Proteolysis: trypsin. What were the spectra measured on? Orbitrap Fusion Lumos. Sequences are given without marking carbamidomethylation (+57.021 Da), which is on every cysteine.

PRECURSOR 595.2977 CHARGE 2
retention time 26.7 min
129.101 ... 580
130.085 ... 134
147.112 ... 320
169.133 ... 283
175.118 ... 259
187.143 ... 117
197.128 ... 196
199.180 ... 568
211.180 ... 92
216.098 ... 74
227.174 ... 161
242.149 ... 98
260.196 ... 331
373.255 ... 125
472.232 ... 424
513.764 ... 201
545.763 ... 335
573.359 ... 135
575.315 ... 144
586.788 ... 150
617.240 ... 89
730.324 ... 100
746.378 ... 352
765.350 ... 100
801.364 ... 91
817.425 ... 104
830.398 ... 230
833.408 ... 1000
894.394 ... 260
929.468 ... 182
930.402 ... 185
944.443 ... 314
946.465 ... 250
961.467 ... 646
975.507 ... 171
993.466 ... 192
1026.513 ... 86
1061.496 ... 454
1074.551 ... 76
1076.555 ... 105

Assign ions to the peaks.
147.112 y1; 260.196 y2; 573.359 y5; 817.425 y7; 946.465 y8; 1061.496 y9; 617.240 b5; 730.324 b6; 801.364 b7; 930.402 b8; 129.101 y1-H2O; 130.085 y1-NH3; 586.788 p-NH3^2

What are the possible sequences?
KDEEDLAELK
Estimated confidence: very high
Next best: none

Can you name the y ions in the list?
y1, y2, y5, y7, y8 and y9.

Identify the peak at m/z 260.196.
m/z 260.196 is y2: the last 2 residues (LK), charge 1+.